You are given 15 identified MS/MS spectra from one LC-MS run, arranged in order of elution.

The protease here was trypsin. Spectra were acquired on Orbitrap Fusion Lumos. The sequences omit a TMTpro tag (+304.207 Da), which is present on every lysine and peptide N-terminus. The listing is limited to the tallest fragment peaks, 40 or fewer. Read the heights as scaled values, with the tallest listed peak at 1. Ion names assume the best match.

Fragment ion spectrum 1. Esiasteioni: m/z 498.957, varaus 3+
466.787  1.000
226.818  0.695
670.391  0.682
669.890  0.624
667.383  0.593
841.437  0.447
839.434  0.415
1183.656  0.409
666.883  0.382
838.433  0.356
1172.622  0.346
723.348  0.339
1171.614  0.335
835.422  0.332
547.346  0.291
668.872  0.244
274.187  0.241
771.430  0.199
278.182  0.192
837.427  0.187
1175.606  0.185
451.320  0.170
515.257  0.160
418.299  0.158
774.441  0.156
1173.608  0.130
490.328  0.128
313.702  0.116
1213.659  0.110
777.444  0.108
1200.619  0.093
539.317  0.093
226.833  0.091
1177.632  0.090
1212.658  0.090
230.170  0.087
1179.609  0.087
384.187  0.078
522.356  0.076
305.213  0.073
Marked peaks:
451.320: y1+ +K
522.356: y2+ +A
418.299: b1+ +I
278.182: b2++ +H
313.702: b3++ +A
305.213: intact tag
ID: IHAAEM[+15.9949]AK
Estimated confidence: strong, 90%
Mods: oxidation on M6

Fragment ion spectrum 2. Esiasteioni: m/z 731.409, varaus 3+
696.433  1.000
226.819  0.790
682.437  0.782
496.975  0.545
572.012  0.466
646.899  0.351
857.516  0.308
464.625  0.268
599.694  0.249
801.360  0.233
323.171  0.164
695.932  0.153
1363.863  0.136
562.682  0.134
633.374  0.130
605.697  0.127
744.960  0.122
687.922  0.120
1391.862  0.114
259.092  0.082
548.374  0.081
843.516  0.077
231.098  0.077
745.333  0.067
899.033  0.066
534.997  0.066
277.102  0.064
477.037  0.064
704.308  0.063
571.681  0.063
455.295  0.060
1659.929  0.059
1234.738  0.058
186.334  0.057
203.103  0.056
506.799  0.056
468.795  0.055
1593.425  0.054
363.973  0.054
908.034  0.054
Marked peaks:
277.102: y2+ +EE
704.308: y6+
801.360: y7+ +P
646.899: b7++
1391.862: b8+ +V
696.433: b8++
744.960: b9++ +P
857.516: b11++ +PQ
908.034: b12++ +T
259.092: y2-H2O+
687.922: b8-NH3++
899.033: b12-H2O++
1363.863: a8+
323.171: PPQ internal
ID: RKPSGTGVPPQTTEE
Estimated confidence: strong, 90%
Mods: only the fixed ones

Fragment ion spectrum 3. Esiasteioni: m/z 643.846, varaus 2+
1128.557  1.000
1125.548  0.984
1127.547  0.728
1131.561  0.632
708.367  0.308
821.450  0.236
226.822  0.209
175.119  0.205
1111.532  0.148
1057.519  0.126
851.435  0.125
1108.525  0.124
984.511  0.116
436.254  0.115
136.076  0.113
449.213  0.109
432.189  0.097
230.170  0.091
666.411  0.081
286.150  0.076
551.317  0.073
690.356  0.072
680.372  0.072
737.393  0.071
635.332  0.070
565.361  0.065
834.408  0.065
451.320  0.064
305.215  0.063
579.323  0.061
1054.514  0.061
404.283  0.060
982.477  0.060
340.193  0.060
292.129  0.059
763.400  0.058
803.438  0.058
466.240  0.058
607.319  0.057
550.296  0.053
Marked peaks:
175.119: y1+ +R
466.240: y3+ +YQ
579.323: y4+ +I
680.372: y5+ +T
737.393: y6+ +G
851.435: y7+ +N
436.254: b1+ +M
550.296: b2+ +N
607.319: b3+ +G
708.367: b4+ +T
821.450: b5+ +I
984.511: b6+ +Y
286.150: y2-NH3+
449.213: y3-NH3+
834.408: y7-NH3+
690.356: b4-H2O+
803.438: b5-H2O+
635.332: p-NH3++
136.076: imm. Y
305.215: intact tag
ID: MNGTIYQR
Estimated confidence: very strong, 99%
Mods: only the fixed ones

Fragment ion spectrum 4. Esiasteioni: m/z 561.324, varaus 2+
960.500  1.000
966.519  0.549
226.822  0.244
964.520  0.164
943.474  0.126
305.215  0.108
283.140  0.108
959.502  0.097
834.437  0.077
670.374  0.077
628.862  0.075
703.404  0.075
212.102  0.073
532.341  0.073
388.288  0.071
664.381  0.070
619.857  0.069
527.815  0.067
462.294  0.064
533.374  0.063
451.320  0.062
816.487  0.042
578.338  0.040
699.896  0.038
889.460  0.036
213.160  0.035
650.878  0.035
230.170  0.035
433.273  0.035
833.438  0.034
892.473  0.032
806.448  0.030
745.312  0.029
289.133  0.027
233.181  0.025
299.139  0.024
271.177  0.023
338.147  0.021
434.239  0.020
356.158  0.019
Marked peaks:
433.273: b2+ +GA
532.341: b3+ +V
703.404: b5+ +NG
816.487: b6+ +L
289.133: y2-NH3+
305.215: intact tag
ID: GAVNGLMR
Estimated confidence: strong, 90%
Mods: only the fixed ones

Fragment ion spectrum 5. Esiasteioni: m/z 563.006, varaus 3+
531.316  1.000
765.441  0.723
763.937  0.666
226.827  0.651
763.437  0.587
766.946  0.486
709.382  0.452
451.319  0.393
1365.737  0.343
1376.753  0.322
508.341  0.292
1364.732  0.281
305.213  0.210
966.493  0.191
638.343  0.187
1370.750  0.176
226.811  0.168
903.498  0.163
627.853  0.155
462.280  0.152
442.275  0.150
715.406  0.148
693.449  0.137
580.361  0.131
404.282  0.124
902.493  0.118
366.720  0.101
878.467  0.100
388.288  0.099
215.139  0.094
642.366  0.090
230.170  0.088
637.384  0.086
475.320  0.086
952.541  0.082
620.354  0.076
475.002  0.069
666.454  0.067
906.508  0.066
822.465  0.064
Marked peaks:
451.319: y1+ +K
580.361: y2+ +E
693.449: y3+ +L
642.366: y8++
404.282: b1+ +V
366.720: b4++ +GDR
715.406: b4-NH3+
878.467: b5-NH3+
305.213: intact tag
ID: VGDRYVLEK
Estimated confidence: strong, 90%
Mods: only the fixed ones

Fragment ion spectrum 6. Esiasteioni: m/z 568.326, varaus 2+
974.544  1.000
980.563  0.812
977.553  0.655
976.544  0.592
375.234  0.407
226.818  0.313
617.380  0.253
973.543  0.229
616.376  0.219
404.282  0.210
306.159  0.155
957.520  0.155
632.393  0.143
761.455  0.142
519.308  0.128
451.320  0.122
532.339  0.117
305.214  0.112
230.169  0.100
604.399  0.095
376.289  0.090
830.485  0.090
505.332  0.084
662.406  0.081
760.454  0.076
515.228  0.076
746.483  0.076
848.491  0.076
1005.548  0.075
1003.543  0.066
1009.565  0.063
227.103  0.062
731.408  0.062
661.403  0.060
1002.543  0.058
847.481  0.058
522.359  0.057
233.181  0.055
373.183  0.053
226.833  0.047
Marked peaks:
306.159: y2+ +MR
505.332: b2+ +SI
604.399: b3+ +V
830.485: b5+ +PE
515.228: y4-NH3+
305.214: intact tag
ID: SIVPEMR
Estimated confidence: strong, 85%
Mods: only the fixed ones

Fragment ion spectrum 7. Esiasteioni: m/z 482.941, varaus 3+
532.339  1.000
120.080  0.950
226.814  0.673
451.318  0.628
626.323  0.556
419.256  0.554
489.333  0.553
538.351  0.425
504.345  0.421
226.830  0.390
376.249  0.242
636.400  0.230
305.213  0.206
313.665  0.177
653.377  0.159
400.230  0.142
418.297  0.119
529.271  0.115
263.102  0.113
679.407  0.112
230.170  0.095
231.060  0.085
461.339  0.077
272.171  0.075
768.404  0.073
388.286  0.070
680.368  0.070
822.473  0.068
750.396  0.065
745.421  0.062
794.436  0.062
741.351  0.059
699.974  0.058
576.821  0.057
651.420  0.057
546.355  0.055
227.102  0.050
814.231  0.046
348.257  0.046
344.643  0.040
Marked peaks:
451.318: y1+ +K
538.351: y2+ +S
653.377: y3+ +D
768.404: y4+ +D
419.256: b2+ +GG
532.339: b3+ +L
679.407: b4+ +F
794.436: b5+ +D
750.396: y4-H2O+
504.345: a3+
231.060: DD internal
263.102: FD internal
120.080: imm. F
305.213: intact tag
ID: GGLFDDSK
Estimated confidence: very strong, 99%
Mods: only the fixed ones
Probable second peptide in the scan: ALFADPEQPR, charge 3, m/z 483.27; its peaks: y2+ 272.171, y3+ 400.230, b2+ 489.333, y4+ 529.271, y5+ 626.323, b3+ 636.400, y6+ 741.351

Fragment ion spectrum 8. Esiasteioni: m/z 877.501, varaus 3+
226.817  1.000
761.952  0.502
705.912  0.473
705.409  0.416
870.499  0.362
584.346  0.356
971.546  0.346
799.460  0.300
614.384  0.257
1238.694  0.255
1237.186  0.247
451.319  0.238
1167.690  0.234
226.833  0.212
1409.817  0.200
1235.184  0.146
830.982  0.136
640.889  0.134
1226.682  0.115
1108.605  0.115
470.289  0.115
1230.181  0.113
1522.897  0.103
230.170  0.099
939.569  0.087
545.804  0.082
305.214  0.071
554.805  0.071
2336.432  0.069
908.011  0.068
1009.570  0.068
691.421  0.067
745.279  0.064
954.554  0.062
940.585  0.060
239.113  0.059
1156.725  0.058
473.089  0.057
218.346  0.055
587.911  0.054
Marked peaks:
451.319: y1+ +K
614.384: y2+ +Y
799.460: y4+ +GQ
870.499: y5+ +A
971.546: y6+ +T
1108.605: y7+ +H
554.805: y7++
939.569: b3+ +SKD
470.289: b3++
1167.690: b5+ +ID
584.346: b5++
640.889: b6++ +I
1409.817: b7+ +E
705.409: b7++
1522.897: b8+ +L
761.952: b8++
545.804: y7-H2O++
908.011: b11-NH3++
239.113: HT internal
305.214: intact tag
705.912: b7++ 13C
ID: SKDIDIELHTAGQYK
Estimated confidence: very strong, 99%
Mods: only the fixed ones

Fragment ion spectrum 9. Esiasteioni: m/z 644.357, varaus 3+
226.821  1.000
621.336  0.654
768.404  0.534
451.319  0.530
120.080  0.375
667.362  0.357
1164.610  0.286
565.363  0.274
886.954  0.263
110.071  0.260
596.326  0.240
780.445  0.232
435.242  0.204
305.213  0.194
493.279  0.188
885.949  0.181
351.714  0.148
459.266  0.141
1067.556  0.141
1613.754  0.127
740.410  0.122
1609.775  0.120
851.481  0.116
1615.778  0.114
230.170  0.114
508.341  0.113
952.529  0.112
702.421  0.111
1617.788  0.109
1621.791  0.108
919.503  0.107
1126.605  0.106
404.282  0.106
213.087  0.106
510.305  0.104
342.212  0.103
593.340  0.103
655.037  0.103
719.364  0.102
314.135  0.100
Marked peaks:
451.319: y1+ +K
565.363: y2+ +N
702.421: y3+ +H
351.714: y3++
404.282: b1+ +V
919.503: b6+
110.071: imm. H
120.080: imm. F
305.213: intact tag
ID: VTIEDGYFHNK
Estimated confidence: very strong, 99%
Mods: only the fixed ones

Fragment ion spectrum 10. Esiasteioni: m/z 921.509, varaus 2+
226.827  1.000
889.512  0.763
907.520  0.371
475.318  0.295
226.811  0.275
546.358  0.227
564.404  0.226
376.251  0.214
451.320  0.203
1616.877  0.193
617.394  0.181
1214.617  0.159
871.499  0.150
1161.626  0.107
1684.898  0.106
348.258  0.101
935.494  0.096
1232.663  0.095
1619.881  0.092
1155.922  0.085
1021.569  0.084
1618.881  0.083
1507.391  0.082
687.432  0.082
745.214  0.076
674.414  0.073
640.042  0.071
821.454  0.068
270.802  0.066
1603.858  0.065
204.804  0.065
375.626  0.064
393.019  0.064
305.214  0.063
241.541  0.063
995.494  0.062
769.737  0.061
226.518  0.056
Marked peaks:
451.320: y1+ +K
564.404: y2+ +L
907.520: y5+ +PMD
1021.569: y6+ +N
376.251: b1+ +A
475.318: b2+ +V
546.358: b3+ +A
617.394: b4+ +A
674.414: b5+ +G
821.454: b6+ +M[+15.9949]
935.494: b7+ +N
889.512: y5-H2O+
1161.626: y8-CH4SO+
1232.663: y9-CH4SO+
871.499: b7-CH4SO+
1214.617: b10-CH4SO+
348.258: a1+
305.214: intact tag
ID: AVAAGM[+15.9949]NPMDLK
Estimated confidence: very strong, 99%
Mods: oxidation on M6

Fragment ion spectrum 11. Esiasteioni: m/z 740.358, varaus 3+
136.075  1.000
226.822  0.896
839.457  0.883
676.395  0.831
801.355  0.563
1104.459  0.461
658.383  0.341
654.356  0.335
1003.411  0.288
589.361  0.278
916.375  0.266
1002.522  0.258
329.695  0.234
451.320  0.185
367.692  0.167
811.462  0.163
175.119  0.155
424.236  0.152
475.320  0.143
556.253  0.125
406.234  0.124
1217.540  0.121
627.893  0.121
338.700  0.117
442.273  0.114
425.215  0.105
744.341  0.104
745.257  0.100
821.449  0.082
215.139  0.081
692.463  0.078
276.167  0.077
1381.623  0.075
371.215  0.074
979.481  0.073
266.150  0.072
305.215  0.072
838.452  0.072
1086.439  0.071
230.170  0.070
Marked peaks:
175.119: y1+ +R
425.215: y3+ +SY
556.253: y4+ +M
744.341: y6+ +ST
801.355: y7+ +G
916.375: y8+ +D
1003.411: y9+ +S
1104.459: y10+ +T
1217.540: y11+ +L
475.320: b2+ +GI
589.361: b3+ +N
676.395: b4+ +S
839.457: b5+ +Y
1002.522: b6+ +Y
1086.439: y10-H2O+
658.383: b4-H2O+
821.449: b5-H2O+
811.462: a5+
215.139: LT internal
136.075: imm. Y
305.215: intact tag
ID: GINSYYLTSDGSTMSYR
Estimated confidence: very strong, 99%
Mods: only the fixed ones

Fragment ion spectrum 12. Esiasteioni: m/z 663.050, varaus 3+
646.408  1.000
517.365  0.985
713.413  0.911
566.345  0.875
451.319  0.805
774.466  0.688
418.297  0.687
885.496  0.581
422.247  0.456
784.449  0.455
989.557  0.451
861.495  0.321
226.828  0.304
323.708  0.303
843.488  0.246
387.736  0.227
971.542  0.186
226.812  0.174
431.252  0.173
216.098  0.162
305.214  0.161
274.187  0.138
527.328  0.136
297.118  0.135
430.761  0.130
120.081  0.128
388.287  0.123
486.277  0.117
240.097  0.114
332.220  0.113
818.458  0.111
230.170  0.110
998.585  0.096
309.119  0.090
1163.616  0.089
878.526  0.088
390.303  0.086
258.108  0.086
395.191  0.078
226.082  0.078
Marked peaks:
451.319: y1+ +K
566.345: y2+ +D
713.413: y3+ +F
784.449: y4+ +A
885.496: y5+ +T
998.585: y6+ +I
418.297: b1+ +I
517.365: b2+ +V
646.408: b3+ +E
774.466: b4+ +Q
861.495: b5+ +S
989.557: b6+ +Q
843.488: b5-H2O+
971.542: b6-H2O+
390.303: a1+
216.098: QS internal
240.097: EQ-H2O internal
258.108: EQ internal
120.081: imm. F
305.214: intact tag
ID: IVEQSQITAFDK
Estimated confidence: very strong, 99%
Mods: only the fixed ones

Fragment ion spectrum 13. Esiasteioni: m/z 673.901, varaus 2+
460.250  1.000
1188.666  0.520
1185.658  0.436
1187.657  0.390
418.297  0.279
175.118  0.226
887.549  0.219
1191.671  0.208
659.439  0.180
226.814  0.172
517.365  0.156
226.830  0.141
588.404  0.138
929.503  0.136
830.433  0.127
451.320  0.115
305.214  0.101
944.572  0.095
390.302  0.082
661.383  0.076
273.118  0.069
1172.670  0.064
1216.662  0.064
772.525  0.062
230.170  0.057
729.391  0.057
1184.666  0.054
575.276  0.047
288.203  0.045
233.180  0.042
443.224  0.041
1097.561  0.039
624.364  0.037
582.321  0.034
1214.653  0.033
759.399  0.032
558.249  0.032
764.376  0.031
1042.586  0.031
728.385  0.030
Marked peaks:
175.118: y1+ +R
460.250: y4+ +GID
575.276: y5+ +D
759.399: y7+ +AI
830.433: y8+ +A
929.503: y9+ +V
418.297: b1+ +L
517.365: b2+ +V
588.404: b3+ +A
659.439: b4+ +A
772.525: b5+ +I
887.549: b6+ +D
944.572: b7+ +G
273.118: y2-NH3+
443.224: y4-NH3+
558.249: y5-NH3+
390.302: a1+
305.214: intact tag
ID: LVAAIDGIDR
Estimated confidence: very strong, 99%
Mods: only the fixed ones

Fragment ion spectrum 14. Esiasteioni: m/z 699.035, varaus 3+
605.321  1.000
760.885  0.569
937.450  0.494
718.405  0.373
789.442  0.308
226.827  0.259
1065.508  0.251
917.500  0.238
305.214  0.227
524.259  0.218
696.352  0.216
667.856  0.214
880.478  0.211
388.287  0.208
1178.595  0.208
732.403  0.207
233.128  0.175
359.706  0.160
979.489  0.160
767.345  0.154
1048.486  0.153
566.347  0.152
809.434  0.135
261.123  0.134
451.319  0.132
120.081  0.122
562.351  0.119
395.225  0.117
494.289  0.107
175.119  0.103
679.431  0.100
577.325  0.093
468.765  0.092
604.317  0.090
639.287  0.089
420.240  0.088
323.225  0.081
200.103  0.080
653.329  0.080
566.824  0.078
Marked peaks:
175.119: y1+ +R
524.259: y3+ +YW
639.287: y4+ +D
767.345: y5+ +Q
937.450: y7+ +GL
1065.508: y8+ +Q
1178.595: y9+ +L
420.240: b1+ +D
605.321: b3+ +GQ
718.405: b4+ +L
789.442: b5+ +A
917.500: b6+ +Q
1048.486: y8-NH3+
577.325: a3+
200.103: AQ internal
305.214: intact tag
ID: DGQLAQLQGLQDYWR
Estimated confidence: very strong, 99%
Mods: only the fixed ones

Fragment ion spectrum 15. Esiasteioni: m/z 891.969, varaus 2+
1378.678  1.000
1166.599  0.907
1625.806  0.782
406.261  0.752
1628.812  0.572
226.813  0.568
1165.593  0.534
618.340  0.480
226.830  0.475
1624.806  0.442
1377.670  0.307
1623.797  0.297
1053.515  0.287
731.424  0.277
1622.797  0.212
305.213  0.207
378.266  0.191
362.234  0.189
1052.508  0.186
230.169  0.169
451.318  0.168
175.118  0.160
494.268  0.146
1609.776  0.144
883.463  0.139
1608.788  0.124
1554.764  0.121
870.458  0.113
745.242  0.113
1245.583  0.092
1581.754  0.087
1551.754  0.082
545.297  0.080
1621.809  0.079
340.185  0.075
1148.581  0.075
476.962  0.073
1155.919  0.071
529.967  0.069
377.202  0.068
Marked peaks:
175.118: y1+ +R
494.268: y4+ +TFA
1052.508: y9+
1165.593: y10+ +L
1377.670: y12+ +PD
406.261: b1+ +T
618.340: b3+ +PD
731.424: b4+ +L
1148.581: y10-NH3+
378.266: a1+
883.463: p-NH3++
305.213: intact tag
ID: TPDLPNFAETFAR
Estimated confidence: strong, 90%
Mods: only the fixed ones